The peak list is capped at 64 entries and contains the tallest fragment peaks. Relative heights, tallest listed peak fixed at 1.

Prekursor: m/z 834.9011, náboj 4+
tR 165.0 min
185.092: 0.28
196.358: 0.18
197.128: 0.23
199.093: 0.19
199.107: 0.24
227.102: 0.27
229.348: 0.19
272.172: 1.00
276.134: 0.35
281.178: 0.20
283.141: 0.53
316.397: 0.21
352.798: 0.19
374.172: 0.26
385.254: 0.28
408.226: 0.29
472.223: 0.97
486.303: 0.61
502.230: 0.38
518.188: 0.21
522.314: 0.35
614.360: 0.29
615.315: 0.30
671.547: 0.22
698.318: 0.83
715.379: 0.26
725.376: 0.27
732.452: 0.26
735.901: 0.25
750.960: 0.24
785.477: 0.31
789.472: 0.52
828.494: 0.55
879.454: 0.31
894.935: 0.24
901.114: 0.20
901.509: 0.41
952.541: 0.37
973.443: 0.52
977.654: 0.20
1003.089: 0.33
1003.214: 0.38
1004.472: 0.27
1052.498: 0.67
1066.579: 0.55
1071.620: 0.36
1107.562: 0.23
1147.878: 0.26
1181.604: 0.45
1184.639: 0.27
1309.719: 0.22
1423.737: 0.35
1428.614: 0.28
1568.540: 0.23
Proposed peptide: M[Oxidation]PAGVPEFQIFPSMSDYNKDNYGPIHIPR
Probability: 99%
Modified residues: oxidation on M1
Cleavages seen: 14 of 28
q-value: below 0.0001
Protein: Signal peptidase I (lepB, Q8KCH1)
Residues whose order the peaks leave open: M1-V5, P6-E7, F8-Q9, I10-F11, P12-M14, S15-Y17, N18-K19, P24-I25, P28-R29
Peak labels: internal PS 185.092 | internal VP 197.128 | internal PE-CO 199.107 | internal PE 227.102 | y2 272.172 | internal FQ 276.134 | internal PEF 374.172 | y3 385.254 | b5-CH4SO 408.226 | b5 472.223 | internal PEFQ 502.230 | internal PSMSD 518.188 | y4 522.314 | internal PEFQI 615.315 | b7 698.318 | y6 732.452 | y7 789.472 | y15++ 894.935 | y8 952.541 | b9 973.443 | y18++ 1052.498 | y9 1066.579 | y10 1181.604 | y12 1423.737
Looks chimeric with: LNNHFVWAQYKIPVYSSAM[Oxidation]GSVTLQPTLR (4+), giving y4 486.303 | y5 614.360 | b6 725.376 | y7 828.494 | y10 1071.620

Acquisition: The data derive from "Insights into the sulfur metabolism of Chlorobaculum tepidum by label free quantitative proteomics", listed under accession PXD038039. Organism(s): Chlorobaculum tepidum TLS. Sample details: material: whole cell lysate; time: 40 hours post incubation. Enzymatic digestion was performed using trypsin. Dissociation method: HCD.